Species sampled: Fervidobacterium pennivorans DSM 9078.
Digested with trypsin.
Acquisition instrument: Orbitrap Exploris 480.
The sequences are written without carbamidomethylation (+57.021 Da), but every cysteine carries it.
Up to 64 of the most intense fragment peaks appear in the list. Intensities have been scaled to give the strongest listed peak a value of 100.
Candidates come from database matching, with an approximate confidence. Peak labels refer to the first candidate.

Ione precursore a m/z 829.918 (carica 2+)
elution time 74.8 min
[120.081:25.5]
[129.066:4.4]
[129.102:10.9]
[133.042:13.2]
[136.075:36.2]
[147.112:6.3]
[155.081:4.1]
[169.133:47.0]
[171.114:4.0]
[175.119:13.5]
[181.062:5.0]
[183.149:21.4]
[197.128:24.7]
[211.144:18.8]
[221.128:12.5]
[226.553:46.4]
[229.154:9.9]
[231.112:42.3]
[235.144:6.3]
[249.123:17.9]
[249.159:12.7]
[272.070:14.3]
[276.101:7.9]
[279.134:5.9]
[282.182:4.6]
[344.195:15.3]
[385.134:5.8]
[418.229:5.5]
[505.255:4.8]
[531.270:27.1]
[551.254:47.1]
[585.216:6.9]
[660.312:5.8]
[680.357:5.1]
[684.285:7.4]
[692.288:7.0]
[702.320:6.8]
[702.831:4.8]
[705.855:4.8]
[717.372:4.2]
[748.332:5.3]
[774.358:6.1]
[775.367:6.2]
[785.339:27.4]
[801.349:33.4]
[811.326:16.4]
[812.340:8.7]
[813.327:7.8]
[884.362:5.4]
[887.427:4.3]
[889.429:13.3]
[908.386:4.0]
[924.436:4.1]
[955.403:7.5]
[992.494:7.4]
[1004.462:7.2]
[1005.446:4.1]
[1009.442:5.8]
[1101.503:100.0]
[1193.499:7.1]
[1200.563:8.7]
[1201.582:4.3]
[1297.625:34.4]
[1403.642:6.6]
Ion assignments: y1 +K (147.112); y4 +EAA (418.229); y7 +EAV (717.372); y9 +GD (889.429); y10 +D (1004.462); y11 +P (1101.503); y11²⁺ (551.254); y12 +V (1200.563); y13 +P (1297.625); y14²⁺ +L (705.855); b2 +FT (249.123); y1-H2O (129.102); b2-H2O (231.112); b3-H2O (344.195); b9-H2O (924.436); a2 (221.128); internal-PDGD (385.134); internal-PDGDEA (585.216); F immonium (120.081)
Possible sequences:
1. FTLPVPDGDEAVEAAK (0.99)
Intensity explained: 41%
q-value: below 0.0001
Species: Fervidobacterium pennivorans